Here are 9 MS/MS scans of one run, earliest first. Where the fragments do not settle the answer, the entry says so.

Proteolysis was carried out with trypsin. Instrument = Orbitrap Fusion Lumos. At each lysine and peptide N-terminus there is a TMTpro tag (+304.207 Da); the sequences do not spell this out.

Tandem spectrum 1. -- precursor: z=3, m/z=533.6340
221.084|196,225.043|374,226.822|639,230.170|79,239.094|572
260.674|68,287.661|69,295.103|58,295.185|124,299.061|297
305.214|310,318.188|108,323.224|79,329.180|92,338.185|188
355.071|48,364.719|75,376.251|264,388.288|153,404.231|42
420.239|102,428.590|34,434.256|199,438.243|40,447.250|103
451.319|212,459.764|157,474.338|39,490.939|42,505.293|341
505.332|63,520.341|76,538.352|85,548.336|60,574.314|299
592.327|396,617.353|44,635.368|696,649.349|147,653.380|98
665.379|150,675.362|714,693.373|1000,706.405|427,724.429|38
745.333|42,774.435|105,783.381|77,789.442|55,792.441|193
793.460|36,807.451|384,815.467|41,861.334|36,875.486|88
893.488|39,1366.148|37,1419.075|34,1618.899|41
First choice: none found
Observed mass: 1597.880 Da

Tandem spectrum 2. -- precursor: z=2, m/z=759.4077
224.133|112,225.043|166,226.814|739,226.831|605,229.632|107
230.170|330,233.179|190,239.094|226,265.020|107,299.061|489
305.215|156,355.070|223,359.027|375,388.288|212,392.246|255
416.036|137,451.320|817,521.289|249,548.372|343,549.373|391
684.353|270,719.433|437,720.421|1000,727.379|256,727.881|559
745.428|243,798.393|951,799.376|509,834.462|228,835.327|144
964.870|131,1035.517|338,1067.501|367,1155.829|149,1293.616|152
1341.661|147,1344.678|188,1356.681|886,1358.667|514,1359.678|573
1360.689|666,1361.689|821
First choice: SEYNPGN[Deamidated]K
Estimated confidence: 0.80
Competing matches: SEYN[Deamidated]PGNK (confidence 0.20)
Protein: ABC-type Dipeptide transport protein, periplasmic (dppA, Q6MQU9); Position in protein: 336-343; Taxon: Bdellovibrio bacteriovorus; Observed mass: 1516.801 Da
Fragment matches, taking the likeliest candidate:
y1 451.320
y4 720.421
y5 834.462
b1 392.246
b2 521.289
b3 684.353
b4 798.393
b7 1067.501
intact tag 305.215

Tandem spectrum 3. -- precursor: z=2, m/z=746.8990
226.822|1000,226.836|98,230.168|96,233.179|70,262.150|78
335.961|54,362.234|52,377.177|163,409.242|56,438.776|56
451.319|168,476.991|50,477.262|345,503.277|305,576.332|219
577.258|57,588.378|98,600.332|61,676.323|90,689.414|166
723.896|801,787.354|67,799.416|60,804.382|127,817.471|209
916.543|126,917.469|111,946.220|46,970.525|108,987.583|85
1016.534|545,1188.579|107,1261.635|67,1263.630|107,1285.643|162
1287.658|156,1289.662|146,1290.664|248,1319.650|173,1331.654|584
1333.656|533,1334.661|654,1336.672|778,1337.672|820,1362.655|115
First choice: GDVIQVAES[Formyl]SR
Estimated confidence: 0.75
Competing matches: GDVIQVAESS[Formyl]R (confidence 0.15)
Protein: Small ribosomal subunit protein uS4A (rpsD1, Q6MJ35); Position in protein: 142-152; Taxon: Bdellovibrio bacteriovorus; Observed mass: 1491.783 Da
Fragment matches, taking the likeliest candidate:
y2 262.150
y3 377.177
y5 577.258
y6 676.323
y7 804.382
y8 917.469
y9 1016.534
b1 362.234
b2 477.262
b3 576.332
b4 689.414
b5 817.471
b6 916.543
b7 987.583
y7-NH3 787.354

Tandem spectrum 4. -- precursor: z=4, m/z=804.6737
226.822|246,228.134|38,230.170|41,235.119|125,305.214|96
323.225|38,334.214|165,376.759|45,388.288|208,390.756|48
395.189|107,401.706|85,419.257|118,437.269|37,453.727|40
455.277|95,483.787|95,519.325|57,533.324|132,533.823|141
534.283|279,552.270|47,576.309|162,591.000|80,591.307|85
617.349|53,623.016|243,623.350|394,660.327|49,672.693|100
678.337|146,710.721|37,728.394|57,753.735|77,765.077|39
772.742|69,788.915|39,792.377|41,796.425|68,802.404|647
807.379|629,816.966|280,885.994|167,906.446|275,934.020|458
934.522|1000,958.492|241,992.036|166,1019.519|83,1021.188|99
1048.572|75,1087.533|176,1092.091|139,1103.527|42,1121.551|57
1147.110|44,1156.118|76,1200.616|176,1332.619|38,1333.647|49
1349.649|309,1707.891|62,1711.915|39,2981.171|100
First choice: NN[Deamidated]GSEVQSLDPHKIEGVPESNISR
Estimated confidence: 0.98
Mods: deamidation on N2; Share of listed intensity explained: 66%; Observed mass: 3214.666 Da
Fragment matches:
y5 576.309
y7 802.404
y7++ 401.706
y9 958.492
y10 1087.533
y11 1200.616
y12++ 816.966
y14++ 934.020
y14+++ 623.016
b1 419.257
b2 534.283
b3 591.307
b4 678.337
b5 807.379
b6 906.446
b10 1349.649
b12++ 792.377
b13+++ 672.693
y18-NH3++ 1147.110
b4-H2O 660.327
b8-H2O 1103.527
b10-NH3 1332.619
internal VQ 228.134
internal PH 235.119
intact tag 305.214
y14+++ 13C 623.350
y14++ 13C 934.522

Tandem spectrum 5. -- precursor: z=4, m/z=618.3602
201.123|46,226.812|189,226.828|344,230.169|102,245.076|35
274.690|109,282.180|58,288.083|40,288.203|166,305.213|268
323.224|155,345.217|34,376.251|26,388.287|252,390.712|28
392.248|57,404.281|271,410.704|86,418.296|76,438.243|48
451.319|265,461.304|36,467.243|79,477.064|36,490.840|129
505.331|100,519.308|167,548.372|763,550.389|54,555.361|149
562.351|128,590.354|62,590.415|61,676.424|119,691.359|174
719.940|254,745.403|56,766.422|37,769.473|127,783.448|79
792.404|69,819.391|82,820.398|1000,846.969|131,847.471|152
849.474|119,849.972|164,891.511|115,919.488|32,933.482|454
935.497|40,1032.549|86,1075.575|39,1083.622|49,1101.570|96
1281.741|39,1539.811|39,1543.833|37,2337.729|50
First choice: VN[Deamidated]GDEIVSIEEKPK
Estimated confidence: 0.99
Mods: deamidation on N2; Share of listed intensity explained: 59%; Protein: Mannose-1-phosphate guanyltransferase (Bd1685, Q6MME9); Position in protein: 264-277; Taxon: Bdellovibrio bacteriovorus; Observed mass: 2469.412 Da
Fragment matches:
y1 451.319
y2 548.372
y2++ 274.690
y3++ 490.840
y4++ 555.361
y6++ 676.424
y7++ 719.940
y8++ 769.473
b1 404.281
b2 519.308
b4 691.359
b5 820.398
b6 933.482
b7 1032.549
b8-H2O 1101.570
a5 792.404
internal SI 201.123
internal DE 245.076
internal N[Deamidated]GD 288.083
internal EK 562.351
intact tag 305.213

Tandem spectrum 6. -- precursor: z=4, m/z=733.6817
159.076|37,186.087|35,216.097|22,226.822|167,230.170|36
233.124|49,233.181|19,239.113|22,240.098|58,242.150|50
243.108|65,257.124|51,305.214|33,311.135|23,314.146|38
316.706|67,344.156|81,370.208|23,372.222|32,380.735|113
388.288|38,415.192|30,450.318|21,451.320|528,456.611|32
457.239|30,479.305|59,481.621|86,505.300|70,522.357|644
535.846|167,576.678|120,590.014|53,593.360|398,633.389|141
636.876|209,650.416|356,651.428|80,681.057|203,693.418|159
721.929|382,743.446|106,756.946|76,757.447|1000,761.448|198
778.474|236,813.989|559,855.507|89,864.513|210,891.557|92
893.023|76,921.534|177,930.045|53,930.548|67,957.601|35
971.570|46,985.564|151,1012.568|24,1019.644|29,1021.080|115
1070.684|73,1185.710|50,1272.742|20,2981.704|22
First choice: KGYIN[Deamidated]SLGALTGGQALQQAK
Estimated confidence: 0.99
Mods: deamidation on N5; Share of listed intensity explained: 79%; Observed mass: 2930.698 Da
Fragment matches:
y1 451.320
y2 522.357
y3 650.416
y4 778.474
y5 891.557
b3 957.601
b3++ 479.305
b4 1070.684
b4++ 535.846
b5 1185.710
b5++ 593.360
b6 1272.742
b6++ 636.876
b7++ 693.418
b8++ 721.929
b9++ 757.447
b10++ 813.989
b11++ 864.513
b12++ 893.023
b13++ 921.534
b14++ 985.564
b15++ 1021.080
y3-NH3 633.389
y4-NH3 761.448
b11-H2O++ 855.507
b15-NH3++ 1012.568
internal TG 159.076
internal GQ 186.087
internal TGG 216.097
internal LQ 242.150
internal GGQ 243.108
internal QQ 257.124
internal GGQA 314.146
internal TGGQ 344.156
internal LQQ 370.208
intact tag 305.214

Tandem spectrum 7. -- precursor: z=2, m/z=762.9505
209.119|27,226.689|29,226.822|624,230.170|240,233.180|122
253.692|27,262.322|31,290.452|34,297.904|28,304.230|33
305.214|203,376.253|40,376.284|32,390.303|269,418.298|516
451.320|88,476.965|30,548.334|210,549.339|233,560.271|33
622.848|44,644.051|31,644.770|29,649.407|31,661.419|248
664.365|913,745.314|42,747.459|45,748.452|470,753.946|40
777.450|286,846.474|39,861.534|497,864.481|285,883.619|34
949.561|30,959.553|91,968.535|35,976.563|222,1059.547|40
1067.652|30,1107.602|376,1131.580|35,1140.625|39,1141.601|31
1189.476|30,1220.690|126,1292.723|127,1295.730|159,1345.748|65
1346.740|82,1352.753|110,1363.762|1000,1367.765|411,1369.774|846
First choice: LMDLSIN[Ammonia-loss]K
Estimated confidence: 0.75
Observed mass: 1523.886 Da
Fragment matches:
y1 451.320
y2 548.334
y3 661.419
y4 748.452
y5 861.534
y6 976.563
y7 1107.602
b1 418.298
b2 549.339
b3 664.365
b4 777.450
b5 864.481
b5-H2O 846.474
b6-H2O 959.553
a1 390.303
parent-H2O++ 753.946
intact tag 305.214

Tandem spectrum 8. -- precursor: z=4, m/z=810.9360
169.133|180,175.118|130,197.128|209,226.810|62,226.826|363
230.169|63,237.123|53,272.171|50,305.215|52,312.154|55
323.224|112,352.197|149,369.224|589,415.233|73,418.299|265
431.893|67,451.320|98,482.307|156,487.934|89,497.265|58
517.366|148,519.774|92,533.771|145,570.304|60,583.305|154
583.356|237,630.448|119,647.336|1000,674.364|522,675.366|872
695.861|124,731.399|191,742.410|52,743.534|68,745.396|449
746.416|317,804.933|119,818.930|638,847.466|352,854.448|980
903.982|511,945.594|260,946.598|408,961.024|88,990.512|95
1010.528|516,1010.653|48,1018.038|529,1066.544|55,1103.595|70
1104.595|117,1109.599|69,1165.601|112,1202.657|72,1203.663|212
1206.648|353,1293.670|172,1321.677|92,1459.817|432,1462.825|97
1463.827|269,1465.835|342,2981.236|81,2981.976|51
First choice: Q[Ammonia-loss]AFHSAHVQPVFAVLDPVYTYTLPPR
Estimated confidence: 0.65
Observed mass: 3239.715 Da
Fragment matches:
y1 175.118
y2 272.171
y3 369.224
y4 482.307
y5 583.356
y6 746.416
y7 847.466
y8 1010.528
y9 1109.599
y10 1206.648
y11 1321.677
b7 1066.544
b7++ 533.771
b8 1165.601
b8++ 583.305
b9 1293.670
b9++ 647.336
b9+++ 431.893
b10++ 695.861
b11++ 745.396
b11+++ 497.265
b12++ 818.930
b13++ 854.448
b14++ 903.982
b16++ 1018.038
b24+++ 990.512
y3-NH3 352.197
y7-H2O++ 415.233
internal PV-CO 169.133
internal PV 197.128
internal DPV 312.154
intact tag 305.215

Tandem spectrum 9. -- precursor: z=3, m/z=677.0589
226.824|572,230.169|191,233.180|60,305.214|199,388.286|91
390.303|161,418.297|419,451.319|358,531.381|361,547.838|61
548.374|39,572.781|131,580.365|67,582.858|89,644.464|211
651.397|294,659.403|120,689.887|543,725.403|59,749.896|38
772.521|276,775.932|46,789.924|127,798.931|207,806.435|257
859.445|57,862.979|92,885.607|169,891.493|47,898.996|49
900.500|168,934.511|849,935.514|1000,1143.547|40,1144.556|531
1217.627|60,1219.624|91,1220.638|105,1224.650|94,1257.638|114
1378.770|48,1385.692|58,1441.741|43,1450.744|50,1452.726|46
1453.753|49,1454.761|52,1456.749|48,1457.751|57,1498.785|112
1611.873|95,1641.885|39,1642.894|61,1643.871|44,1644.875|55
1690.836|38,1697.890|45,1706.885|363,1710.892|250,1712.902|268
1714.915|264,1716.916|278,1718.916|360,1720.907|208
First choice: ILIQLPGMADAEK plus a sodium ion in place of a proton (+21.982 Da), site not determined
Estimated confidence: 0.90
Protein: Protein translocase subunit SecD (secD, Q6MKZ2); Position in protein: 179-191; Taxon: Bdellovibrio bacteriovorus; Observed mass: 2028.155 Da
Fragment matches:
y1 451.319
y2 580.365
y3 651.397
y5 859.445
y8 1144.556
y8++ 572.781
y9 1257.638
y10 1385.692
y11 1498.785
y11++ 749.896
y12 1611.873
y12++ 806.435
b1 418.297
b2 531.381
b3 644.464
b4 772.521
b5 885.607
b10 1378.770
a1 390.303
intact tag 305.214